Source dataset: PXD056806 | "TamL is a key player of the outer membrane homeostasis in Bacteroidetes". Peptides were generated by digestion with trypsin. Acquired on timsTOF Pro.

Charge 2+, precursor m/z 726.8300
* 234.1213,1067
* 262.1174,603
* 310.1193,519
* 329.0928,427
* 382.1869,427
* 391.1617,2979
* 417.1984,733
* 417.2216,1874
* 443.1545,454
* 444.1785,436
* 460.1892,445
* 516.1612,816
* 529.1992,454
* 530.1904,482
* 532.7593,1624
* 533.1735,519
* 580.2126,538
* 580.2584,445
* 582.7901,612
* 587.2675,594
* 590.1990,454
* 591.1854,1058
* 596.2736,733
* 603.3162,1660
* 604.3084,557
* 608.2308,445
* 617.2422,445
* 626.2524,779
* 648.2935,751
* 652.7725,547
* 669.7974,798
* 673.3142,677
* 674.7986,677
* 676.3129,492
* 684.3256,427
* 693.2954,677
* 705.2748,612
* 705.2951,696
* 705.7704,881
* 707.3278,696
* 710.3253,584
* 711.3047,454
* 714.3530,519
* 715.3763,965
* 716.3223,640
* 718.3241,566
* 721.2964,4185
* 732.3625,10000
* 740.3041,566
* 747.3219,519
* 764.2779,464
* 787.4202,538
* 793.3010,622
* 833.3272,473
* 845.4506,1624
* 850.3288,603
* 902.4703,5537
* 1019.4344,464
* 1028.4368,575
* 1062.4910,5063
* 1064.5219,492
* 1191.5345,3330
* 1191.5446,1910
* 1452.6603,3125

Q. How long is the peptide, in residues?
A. The peptide has 13 residues.

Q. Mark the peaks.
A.
* 234.1213 = a2
* 262.1174 = b2
* 391.1617 = b3
* 417.2216 = y4
* 460.1892 = int. EC[Carbamidomethyl]GI
* 533.1735 = b4-H2O
* 587.2675 = y11-H2O++
* 590.1990 = b5-H2O
* 591.1854 = b5-NH3
* 596.2736 = y11++
* 603.3162 = y6
* 669.7974 = y12++
* 714.3530 = y7-H2O
* 718.3241 = precursor-NH3++
* 721.2964 = b6
* 732.3625 = y7
* 833.3272 = b7-NH3
* 845.4506 = y8
* 850.3288 = b7
* 902.4703 = y9
* 1062.4910 = y10
* 1191.5446 = y11
* 1452.6603 = precursor

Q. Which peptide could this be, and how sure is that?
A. NFEC[Carbamidomethyl]GIESVGNAR [99%]

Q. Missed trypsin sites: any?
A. None were missed.

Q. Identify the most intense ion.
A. For m/z 732.3625, the assignment is y7: the last 7 residues (ESVGNAR), charge 1+.

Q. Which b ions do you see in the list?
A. b2, b3, b6 and b7.